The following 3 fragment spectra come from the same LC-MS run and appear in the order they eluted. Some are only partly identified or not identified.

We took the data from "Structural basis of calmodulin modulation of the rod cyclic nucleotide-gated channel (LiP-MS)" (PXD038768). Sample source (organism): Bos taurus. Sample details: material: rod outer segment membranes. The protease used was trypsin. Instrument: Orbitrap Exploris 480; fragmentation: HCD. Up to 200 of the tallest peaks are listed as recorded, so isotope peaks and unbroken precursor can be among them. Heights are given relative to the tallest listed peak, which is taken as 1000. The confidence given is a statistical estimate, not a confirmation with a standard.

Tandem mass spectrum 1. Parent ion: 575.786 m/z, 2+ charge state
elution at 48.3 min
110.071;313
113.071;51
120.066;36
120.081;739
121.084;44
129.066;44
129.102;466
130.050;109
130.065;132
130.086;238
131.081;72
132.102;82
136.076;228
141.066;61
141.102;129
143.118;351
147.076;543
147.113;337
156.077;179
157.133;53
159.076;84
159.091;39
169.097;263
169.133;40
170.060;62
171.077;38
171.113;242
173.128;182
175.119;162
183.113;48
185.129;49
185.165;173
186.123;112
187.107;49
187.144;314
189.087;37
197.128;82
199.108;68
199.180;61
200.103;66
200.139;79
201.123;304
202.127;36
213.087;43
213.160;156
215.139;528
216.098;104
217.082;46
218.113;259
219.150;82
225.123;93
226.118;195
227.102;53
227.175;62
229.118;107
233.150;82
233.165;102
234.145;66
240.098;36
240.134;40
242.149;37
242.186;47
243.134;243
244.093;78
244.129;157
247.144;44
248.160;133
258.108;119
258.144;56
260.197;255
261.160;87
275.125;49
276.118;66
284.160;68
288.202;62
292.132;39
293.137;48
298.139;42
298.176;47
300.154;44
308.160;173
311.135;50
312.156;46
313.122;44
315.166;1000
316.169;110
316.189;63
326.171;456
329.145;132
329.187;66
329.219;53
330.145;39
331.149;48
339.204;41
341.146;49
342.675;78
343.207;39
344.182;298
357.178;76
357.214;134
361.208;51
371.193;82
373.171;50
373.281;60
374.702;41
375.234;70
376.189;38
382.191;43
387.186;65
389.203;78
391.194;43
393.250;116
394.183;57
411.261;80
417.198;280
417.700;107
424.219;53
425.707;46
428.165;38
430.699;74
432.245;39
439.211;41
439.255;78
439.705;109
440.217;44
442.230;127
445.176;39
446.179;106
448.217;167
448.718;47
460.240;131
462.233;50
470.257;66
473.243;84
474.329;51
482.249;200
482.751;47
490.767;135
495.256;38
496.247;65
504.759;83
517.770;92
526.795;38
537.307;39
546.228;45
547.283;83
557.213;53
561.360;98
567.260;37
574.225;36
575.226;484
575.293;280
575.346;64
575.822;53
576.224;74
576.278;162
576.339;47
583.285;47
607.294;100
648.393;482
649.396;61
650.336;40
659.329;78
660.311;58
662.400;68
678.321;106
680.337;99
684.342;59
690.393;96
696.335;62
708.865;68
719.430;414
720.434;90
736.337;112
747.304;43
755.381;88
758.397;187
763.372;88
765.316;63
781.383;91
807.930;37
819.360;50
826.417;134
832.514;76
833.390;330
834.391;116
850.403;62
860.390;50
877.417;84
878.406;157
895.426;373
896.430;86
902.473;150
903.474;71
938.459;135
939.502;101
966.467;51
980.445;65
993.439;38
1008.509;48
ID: AVFPENVTHH [0.60]
Fragment matches: 110.071: imm(H); 120.081: imm(F); 121.084: imm(F) M+1; 143.118: a2; 156.077: y1; 171.113: b2; 275.125: y2-H2O; 293.137: y2; 394.183: y3; 417.198: y7++; 417.700: y7++ M+1; 607.294: y5; 736.337: y6; 833.390: y7; 834.391: y7 M+1

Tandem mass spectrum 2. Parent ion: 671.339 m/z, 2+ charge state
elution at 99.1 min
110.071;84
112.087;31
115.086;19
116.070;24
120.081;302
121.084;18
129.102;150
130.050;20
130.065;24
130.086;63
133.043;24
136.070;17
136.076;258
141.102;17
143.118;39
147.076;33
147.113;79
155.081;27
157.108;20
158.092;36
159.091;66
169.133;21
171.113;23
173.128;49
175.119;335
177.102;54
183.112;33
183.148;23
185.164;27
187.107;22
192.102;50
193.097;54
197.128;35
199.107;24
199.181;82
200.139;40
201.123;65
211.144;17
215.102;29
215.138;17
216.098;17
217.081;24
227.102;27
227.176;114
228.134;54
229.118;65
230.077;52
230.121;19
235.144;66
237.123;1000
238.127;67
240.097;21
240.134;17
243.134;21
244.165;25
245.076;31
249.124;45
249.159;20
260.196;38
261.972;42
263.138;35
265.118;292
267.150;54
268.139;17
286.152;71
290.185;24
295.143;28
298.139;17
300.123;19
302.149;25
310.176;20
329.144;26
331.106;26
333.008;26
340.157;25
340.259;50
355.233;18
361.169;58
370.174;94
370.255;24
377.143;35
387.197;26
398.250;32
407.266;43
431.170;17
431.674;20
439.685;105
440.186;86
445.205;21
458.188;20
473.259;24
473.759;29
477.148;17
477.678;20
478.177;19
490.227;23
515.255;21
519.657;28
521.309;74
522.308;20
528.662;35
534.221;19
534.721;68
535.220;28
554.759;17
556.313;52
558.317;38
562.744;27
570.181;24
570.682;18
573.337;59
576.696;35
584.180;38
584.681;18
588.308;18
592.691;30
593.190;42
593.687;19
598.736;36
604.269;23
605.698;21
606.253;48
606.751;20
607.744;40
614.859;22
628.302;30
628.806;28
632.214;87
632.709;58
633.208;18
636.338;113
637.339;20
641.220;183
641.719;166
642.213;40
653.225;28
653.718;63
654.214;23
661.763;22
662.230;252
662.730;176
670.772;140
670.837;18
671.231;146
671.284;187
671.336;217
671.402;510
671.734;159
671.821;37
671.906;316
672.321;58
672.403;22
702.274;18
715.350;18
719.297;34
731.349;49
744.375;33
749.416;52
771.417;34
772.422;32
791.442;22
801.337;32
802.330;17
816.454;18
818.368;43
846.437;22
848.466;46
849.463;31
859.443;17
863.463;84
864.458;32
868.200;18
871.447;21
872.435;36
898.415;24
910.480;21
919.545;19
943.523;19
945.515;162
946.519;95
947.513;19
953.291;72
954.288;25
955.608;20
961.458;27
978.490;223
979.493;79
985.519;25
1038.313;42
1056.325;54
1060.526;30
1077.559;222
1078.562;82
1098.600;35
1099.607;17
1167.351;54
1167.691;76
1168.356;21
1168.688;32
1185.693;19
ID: TYVDNIDNFLK [0.99]
Mods: none; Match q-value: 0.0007; Species: Bos taurus; Order taken from the database: T1-Y2
Fragment matches: 120.081: imm(F); 121.084: imm(F) M+1; 129.102: y1-H2O; 130.086: y1-NH3; 136.076: imm(Y); 147.113: y1; 237.123: a2; 238.127: a2 M+1; 260.196: y2; 265.118: b2; 329.144: int. VDN; 377.143: int. DNF; 407.266: y3; 458.188: int. DNID; 490.227: int. IDNF; 521.309: y4; 522.308: y4 M+1; 636.338: y5; 637.339: y5 M+1; 671.336: p++; 749.416: y6; 846.437: y7-NH3; 863.463: y7; 961.458: y8-NH3; 978.490: y8; 979.493: y8 M+1; 1060.526: y9-NH3; 1077.559: y9; 1078.562: y9 M+1

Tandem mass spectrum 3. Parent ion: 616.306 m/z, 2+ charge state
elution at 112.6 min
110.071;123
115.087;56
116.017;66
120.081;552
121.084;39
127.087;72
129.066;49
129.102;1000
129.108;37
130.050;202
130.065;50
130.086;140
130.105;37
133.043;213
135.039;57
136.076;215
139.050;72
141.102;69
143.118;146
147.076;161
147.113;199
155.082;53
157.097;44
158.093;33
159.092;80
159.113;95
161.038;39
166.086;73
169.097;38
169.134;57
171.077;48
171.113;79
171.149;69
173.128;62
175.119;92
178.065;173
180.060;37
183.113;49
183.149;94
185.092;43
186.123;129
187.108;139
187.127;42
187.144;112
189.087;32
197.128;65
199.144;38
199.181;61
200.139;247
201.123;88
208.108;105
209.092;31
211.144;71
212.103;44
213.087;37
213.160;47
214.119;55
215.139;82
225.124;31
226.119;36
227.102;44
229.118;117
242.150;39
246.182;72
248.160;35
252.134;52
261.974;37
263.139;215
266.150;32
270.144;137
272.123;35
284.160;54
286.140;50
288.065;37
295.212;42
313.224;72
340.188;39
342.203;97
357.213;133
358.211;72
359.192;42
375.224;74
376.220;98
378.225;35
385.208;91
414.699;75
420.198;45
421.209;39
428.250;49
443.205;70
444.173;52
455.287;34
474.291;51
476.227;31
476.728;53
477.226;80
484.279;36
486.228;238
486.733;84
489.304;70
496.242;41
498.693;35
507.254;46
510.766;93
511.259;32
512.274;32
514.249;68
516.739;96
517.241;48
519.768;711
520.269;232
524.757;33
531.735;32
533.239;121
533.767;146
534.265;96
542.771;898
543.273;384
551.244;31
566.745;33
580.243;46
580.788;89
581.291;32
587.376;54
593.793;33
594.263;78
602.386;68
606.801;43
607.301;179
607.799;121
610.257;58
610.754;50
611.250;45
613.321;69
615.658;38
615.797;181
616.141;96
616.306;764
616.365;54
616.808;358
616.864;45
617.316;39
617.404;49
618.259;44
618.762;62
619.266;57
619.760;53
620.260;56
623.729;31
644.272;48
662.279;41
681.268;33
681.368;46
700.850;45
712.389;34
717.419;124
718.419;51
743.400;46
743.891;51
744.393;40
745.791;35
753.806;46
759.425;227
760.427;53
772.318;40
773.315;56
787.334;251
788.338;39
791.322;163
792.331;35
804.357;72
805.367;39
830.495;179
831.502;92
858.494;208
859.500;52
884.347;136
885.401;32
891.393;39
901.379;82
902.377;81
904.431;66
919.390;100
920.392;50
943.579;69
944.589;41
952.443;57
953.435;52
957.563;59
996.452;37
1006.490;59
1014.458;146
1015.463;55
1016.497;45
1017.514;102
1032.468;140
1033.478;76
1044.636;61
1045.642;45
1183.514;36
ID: none found